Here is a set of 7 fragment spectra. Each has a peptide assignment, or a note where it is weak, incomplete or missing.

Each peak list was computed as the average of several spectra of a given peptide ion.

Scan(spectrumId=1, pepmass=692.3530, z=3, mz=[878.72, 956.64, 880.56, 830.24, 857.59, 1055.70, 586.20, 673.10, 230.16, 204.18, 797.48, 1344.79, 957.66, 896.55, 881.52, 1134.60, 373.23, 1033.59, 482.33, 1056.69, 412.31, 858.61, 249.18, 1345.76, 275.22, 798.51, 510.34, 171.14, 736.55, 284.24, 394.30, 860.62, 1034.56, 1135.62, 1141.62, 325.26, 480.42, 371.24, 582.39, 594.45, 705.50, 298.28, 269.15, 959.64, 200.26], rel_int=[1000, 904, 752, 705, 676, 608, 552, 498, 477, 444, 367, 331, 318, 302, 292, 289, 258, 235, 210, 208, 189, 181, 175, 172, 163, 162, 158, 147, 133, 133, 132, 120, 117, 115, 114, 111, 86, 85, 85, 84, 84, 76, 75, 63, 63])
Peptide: TAFPGLGSPITHVDVTYDGK (90%)
Assignments: 204.18 -> y2, 482.33 -> y4, 797.48 -> y7, 896.55 -> y8, 1033.59 -> y9, 1134.60 -> y10, 1344.79 -> y12, 673.10 -> y12 2+, 830.24 -> y16 2+, 878.72 -> y17 2+, 586.20 -> y17 3+, 200.26 -> b4-H2O 2+, 798.51 -> y7 isotope, 1034.56 -> y9 isotope, 1135.62 -> y10 isotope, 1345.76 -> y12 isotope

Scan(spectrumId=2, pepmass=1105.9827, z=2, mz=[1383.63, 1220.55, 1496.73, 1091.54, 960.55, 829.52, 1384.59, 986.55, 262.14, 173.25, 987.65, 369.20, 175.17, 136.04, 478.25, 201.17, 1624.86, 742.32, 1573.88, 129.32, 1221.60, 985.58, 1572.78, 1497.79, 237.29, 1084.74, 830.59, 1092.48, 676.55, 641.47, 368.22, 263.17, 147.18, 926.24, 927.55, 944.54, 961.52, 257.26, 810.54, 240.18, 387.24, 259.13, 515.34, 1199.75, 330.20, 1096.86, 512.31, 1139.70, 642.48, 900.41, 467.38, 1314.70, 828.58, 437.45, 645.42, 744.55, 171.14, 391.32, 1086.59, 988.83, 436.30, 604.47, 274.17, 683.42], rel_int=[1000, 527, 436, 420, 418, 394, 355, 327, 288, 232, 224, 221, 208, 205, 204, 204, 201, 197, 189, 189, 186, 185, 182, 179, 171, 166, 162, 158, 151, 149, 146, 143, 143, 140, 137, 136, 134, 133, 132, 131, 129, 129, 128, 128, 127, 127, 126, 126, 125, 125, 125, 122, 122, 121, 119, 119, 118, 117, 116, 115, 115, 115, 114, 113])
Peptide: TVEEQQLYEMMSTYSSER (99%)
Assignments: 175.17 -> y1, 391.32 -> y3, 478.25 -> y4, 641.47 -> y5, 742.32 -> y6, 829.52 -> y7, 960.55 -> y8, 1091.54 -> y9, 1220.55 -> y10, 1383.63 -> y11, 1496.73 -> y12, 1624.86 -> y13, 201.17 -> b2, 330.20 -> b3, 828.58 -> b7, 810.54 -> b7-H2O, 173.25 -> a2, 1096.86 -> precursor-H2O 2+, 136.04 -> imm. Y, 830.59 -> y7 isotope, 961.52 -> y8 isotope, 1092.48 -> y9 isotope, 1221.60 -> y10 isotope, 1384.59 -> y11 isotope, 1497.79 -> y12 isotope

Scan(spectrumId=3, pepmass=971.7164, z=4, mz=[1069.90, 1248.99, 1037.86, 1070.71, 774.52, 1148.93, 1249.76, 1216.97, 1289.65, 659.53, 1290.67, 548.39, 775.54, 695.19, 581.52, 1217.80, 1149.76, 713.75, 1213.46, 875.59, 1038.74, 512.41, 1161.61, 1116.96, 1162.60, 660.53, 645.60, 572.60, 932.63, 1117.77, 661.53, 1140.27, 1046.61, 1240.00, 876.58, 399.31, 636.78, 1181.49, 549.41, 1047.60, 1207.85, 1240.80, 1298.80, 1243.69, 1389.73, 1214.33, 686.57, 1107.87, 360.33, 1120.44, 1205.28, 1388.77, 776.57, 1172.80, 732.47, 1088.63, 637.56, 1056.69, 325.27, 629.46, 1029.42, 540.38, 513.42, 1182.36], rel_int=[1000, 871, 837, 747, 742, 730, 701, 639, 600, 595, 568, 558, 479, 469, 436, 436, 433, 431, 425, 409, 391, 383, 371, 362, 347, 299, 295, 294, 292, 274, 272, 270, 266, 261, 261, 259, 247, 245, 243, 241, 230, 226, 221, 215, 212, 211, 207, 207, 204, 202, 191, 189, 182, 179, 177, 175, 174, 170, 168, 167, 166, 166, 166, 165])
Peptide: RIELFDTGNDQVAEGTPVQM[Oxidation]ASEM[Oxidation]SNQELISTGRK (99%)
Assignments: 360.33 -> y3, 548.39 -> y5, 1069.90 -> y19 2+, 713.75 -> y19 3+, 1120.44 -> y20 2+, 1148.93 -> y21 2+, 1213.46 -> y22 2+, 1248.99 -> y23 2+, 1037.86 -> y29 3+, 399.31 -> b3, 512.41 -> b4, 659.53 -> b5, 875.59 -> b7, 932.63 -> b8, 1046.61 -> b9, 1161.61 -> b10, 581.52 -> b10 2+, 1289.65 -> b11, 645.60 -> b11 2+, 1388.77 -> b12, 695.19 -> b12 2+, 774.52 -> y7 or b6, 513.42 -> b4 isotope, 549.41 -> y5 isotope, 660.53 -> b5 isotope, 876.58 -> b7 isotope, 1290.67 -> b11 isotope

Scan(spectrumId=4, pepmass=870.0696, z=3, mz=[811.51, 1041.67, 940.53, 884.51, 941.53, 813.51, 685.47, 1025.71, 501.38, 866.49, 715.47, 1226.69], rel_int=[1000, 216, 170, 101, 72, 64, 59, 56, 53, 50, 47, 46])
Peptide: SISPHC[Carbamidomethyl]LAEEEENATEPPQSVQR (60%); or another sequence or form (40%)
Assignments: 811.51 -> y7, 940.53 -> y8, 1041.67 -> y9, 1226.69 -> y11, 866.49 -> b8, 941.53 -> y8 isotope

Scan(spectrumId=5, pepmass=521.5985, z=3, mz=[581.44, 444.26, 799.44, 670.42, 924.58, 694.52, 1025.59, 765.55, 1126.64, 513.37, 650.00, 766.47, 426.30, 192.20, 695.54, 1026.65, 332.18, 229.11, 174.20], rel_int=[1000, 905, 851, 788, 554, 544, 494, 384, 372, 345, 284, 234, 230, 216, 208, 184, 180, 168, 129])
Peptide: TYTATTDDIGHVLR (90%)
Assignments: 581.44 -> y5, 694.52 -> y6, 924.58 -> y8, 1025.59 -> y9, 513.37 -> y9 2+, 1126.64 -> y10, 650.00 -> y12 2+, 426.30 -> b8-H2O 2+, 695.54 -> y6 isotope, 1026.65 -> y9 isotope

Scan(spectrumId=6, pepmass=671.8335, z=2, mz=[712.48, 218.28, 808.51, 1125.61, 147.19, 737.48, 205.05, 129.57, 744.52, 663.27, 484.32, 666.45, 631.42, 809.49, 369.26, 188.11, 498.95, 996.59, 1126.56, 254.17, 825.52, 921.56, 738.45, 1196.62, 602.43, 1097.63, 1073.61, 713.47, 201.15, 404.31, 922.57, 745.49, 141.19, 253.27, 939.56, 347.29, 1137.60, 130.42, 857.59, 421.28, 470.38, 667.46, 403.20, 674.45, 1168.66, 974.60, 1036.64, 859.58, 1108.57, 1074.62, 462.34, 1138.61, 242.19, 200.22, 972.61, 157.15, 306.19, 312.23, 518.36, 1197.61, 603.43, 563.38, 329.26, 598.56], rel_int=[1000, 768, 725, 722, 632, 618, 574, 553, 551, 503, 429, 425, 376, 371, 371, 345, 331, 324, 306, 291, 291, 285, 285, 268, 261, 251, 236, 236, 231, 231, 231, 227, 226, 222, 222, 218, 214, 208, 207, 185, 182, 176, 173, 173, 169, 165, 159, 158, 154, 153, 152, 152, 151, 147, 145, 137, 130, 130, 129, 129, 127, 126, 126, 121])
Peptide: RPDDLDLNGEAK (99%)
Assignments: 147.19 -> y1, 218.28 -> y2, 347.29 -> y3, 404.31 -> y4, 518.36 -> y5, 631.42 -> y6, 859.58 -> y8, 974.60 -> y9, 254.17 -> b2, 369.26 -> b3, 484.32 -> b4, 712.48 -> b6, 825.52 -> b7, 939.56 -> b8, 470.38 -> b8 2+, 996.59 -> b9, 498.95 -> b9 2+, 1125.61 -> b10, 563.38 -> b10 2+, 1196.62 -> b11, 200.22 -> y2-H2O, 329.26 -> y3-H2O, 808.51 -> b7-NH3, 921.56 -> b8-H2O, 1108.57 -> b10-NH3, 1097.63 -> a10, 1168.66 -> y11-H2O or a11, 663.27 -> precursor-H2O 2+, 713.47 -> b6 isotope, 809.49 -> b7-NH3 isotope, 1126.56 -> b10 isotope, 1197.61 -> b11 isotope

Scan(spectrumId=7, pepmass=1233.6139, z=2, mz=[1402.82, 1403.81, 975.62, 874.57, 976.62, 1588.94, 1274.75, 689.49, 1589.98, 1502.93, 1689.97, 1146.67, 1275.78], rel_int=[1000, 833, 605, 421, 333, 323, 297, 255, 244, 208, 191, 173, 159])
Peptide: SSGIETTTTSVGAEAVTGQVTEVNK (90%)
Assignments: 689.49 -> y6, 874.57 -> y8, 975.62 -> y9, 1274.75 -> y12, 1402.82 -> y14, 1588.94 -> y16, 1689.97 -> y17, 1146.67 -> y23 2+, 976.62 -> y9 isotope, 1275.78 -> y12 isotope, 1403.81 -> y14 isotope, 1589.98 -> y16 isotope

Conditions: Species: Zea mays. Peptides were fragmented with HCD. Expect fragment mass errors of up to 0.5 m/z.